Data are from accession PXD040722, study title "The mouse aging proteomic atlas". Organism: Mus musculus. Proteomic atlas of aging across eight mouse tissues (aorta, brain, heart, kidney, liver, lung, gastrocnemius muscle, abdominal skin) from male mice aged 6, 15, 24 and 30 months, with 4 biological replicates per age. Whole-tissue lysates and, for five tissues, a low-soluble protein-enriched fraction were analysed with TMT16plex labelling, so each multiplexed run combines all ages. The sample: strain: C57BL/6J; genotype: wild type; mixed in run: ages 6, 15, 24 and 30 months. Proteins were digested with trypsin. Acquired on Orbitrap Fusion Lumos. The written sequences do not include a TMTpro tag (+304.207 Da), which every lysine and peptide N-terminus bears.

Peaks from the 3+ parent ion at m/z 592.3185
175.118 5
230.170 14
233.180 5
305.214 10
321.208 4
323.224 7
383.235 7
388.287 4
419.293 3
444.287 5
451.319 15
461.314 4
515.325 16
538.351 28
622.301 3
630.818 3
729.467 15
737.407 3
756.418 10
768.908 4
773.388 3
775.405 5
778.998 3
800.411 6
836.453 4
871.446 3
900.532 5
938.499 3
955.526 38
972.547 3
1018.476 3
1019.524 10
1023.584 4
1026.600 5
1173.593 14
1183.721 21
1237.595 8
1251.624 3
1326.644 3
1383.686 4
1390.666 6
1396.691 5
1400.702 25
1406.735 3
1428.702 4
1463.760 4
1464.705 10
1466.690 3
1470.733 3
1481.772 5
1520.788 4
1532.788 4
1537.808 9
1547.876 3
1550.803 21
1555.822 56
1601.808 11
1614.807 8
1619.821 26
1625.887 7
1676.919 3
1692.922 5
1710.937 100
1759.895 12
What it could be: {"RAPQM[+15.9949]DW[+31.9898]SK": "90%"}
Molecular formula: C64[13C]14H125N17[15N]4O23S
Calculated mass: 1773.9329 Da
Explained intensity: 25%
Protein match: Na(+)/H(+) exchange regulatory cofactor NHE-RF1 (Nherf1, P70441)
Location: 339-347
Order not fixed by the main ion series: P3-Q4
Labelled peaks: {"whole tag": 305.214, "y1": 451.319, "b1": 461.314, "b2-17": 515.325, "y2": 538.351, "y7^2+": 622.301, "y3": 756.418, "y4": 871.446, "b6-64": 955.526, "y5": 1018.476, "b6": 1019.524, "b7-64": 1173.593, "b7": 1237.595}